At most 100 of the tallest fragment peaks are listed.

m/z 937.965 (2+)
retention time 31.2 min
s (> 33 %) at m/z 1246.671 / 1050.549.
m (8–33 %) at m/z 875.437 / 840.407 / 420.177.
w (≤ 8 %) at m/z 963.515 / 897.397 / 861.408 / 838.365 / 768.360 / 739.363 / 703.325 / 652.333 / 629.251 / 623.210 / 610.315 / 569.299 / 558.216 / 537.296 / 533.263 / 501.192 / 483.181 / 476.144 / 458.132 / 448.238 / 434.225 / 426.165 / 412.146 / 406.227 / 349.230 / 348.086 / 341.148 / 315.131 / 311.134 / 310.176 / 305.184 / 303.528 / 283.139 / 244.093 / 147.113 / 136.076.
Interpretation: GADGEQAPVPITEQTFSK [90%]
Monoisotopic mass: 1873.9058 Da
Intensity explained: 70%
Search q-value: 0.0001
Protein: Coatomer subunit zeta (CHLRE_08g371450v5, A8JET7)
Measured neutral mass: 1873.915 Da
Residues whose order the peaks leave open: G1-D3, G4-Q6, P8-V9, P10-I11, Q14-S17
Interpreted peaks: y11 at 1246.671 | y9 at 1050.549 | y7 at 840.407 | b7 at 629.251 | y6 at 739.363 | b6 at 558.216 | y5 at 610.315 | b5-18 at 412.146 | int(GEQ) at 315.131 | b3 at 244.093 | y1 at 147.113

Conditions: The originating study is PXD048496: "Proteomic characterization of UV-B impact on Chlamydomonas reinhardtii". Source organism: Chlamydomonas reinhardtii. The sample: material: cells, membrane-enriched pellet; treatment: control (UV-B blocked); time: 16 h; medium: High Salt Medium. Proteolytic enzyme: trypsin. MS instrument: Q Exactive HF.